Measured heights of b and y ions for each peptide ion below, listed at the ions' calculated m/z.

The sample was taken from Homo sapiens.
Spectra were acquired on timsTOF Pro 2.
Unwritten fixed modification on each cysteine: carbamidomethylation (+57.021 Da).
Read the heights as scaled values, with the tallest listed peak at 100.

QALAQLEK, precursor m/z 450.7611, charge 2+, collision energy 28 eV
200.103/26 b2|313.187/16 b3|512.283/20 b5|517.298/62 y4|588.335/77 y5|701.419/100 y6|772.456/26 y7

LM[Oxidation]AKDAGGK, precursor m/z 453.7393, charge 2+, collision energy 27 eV
261.127/24 b2|261.156/7 y3|447.220/40 y5|575.286/16 b5|575.315/20 y6|646.323/19 b6|646.352/100 y7|760.366/21 b8
793.387/23 y8

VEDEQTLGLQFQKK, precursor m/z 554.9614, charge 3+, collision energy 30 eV
229.118/31 b2|275.208/54 y2|344.145/33 b3|424.753/25 y7^2|473.188/20 b4|481.295/35 y8^2|531.819/38 y9^2|550.335/28 y4
595.848/19 y10^2|601.246/11 b5|660.370/15 y11^2|678.393/36 y5|702.294/10 b6|717.883/89 y12^2|782.404/100 y13^2|791.477/20 y6
848.499/54 y7|872.400/14 b8|961.583/21 y8|985.484/11 b9|1062.631/39 y9|1113.542/4 b10

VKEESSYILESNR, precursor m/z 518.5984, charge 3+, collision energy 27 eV
289.162/24 y2|309.664/24 y5^2|366.206/28 y6^2|376.194/14 y3|468.737/13 b8^2|486.256/15 b4|505.237/59 y4|525.279/12 b9^2
573.288/12 b5|618.321/100 y5|660.320/28 b6|727.860/21 y12^2|731.405/16 y6|823.383/45 b7|894.468/10 y7|936.467/23 b8
981.500/3 y8|1049.551/8 b9

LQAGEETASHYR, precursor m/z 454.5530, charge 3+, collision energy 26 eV
238.124/15 y3^2|242.150/25 b2|313.187/11 b3|317.159/12 y5^2|338.182/12 y2|367.683/13 y6^2|432.204/27 y7^2|475.241/14 y3
496.725/15 y8^2|499.251/11 b5|525.236/61 y9^2|560.755/100 y10^2|562.273/34 y4|624.784/22 y11^2|633.310/60 y5|734.358/53 y6
863.401/29 y7|992.443/9 y8|1049.465/29 y9|1120.502/4 y10

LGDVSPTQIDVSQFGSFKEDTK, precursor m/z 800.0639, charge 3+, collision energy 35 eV
286.140/55 b3|385.208/72 b4|472.240/97 b5|569.293/90 b6|670.341/10 b7|744.354/37 y13^2|800.896/81 y14^2|864.926/47 y15^2
911.447/55 y8|911.483/58 b9|963.976/94 y17^2|1007.492/100 y18^2|1057.026/53 y19^2|1058.515/84 y9|1076.016/65 b20^2|1114.540/33 y20^2
1125.579/30 b11|1143.050/31 y21^2|1273.606/18 y11|1372.674/54 y12

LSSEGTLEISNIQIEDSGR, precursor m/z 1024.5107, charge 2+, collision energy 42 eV
434.199/59 y4|474.219/71 b5|563.242/53 y5|575.267/53 b6|676.326/29 y6|688.351/87 b7|804.385/100 y7|817.394/86 b8
917.469/72 y8|930.478/97 b9|1118.544/36 y10|1231.628/92 y11|1372.695/74 b13

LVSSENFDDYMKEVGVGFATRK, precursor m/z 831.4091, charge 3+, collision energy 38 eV
213.160/19 b2|404.262/6 y3|467.777/11 y9^2|475.299/12 y4|516.266/3 b5|622.367/2 y5|630.309/12 b6|661.866/25 y12^2
679.389/7 y6|743.398/12 y13^2|777.378/13 b7|778.457/15 y7|779.840/22 b13^2|800.911/17 y14^2|829.374/19 b14^2|835.478/26 y8
858.425/16 y15^2|892.405/5 b8|907.419/13 b16^2|931.959/13 y16^2|934.547/17 y9|988.980/18 y17^2|1007.432/12 b9|1053.502/9 y18^2
1063.589/5 y10|1097.018/22 y19^2|1140.534/100 y20^2|1190.068/23 y21^2|1191.684/10 y11|1322.725/2 y12

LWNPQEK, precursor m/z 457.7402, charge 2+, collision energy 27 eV
276.155/14 y2|300.171/38 b2|404.214/23 y3|414.214/51 b3|501.267/100 y4|615.310/39 y5|639.325/20 b5|768.367/28 b6
801.389/24 y6

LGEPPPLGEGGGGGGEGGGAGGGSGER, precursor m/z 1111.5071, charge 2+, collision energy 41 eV
494.261/79 b5|804.359/45 y10|861.381/19 y11|947.483/64 b10|1061.526/40 b12|1104.466/100 y14|1361.633/42 b16|1518.616/43 y20

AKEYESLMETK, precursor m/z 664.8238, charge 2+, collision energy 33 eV
248.160/100 y2|329.182/68 b3|508.244/59 y4|621.288/96 b5|621.328/51 y5|708.320/12 b6|708.360/12 y6|821.404/42 b7
837.402/79 y7|952.444/31 b8|1000.466/59 y8|1081.487/26 b9|1129.508/26 y9|1182.535/59 b10

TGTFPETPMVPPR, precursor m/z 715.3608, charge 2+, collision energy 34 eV
272.172/64 y2|369.224/64 y3|633.288/60 b6|696.386/100 y6|797.434/56 y7|831.388/67 b8|926.476/77 y8|1023.529/63 y9
1061.497/27 b10|1158.550/12 b11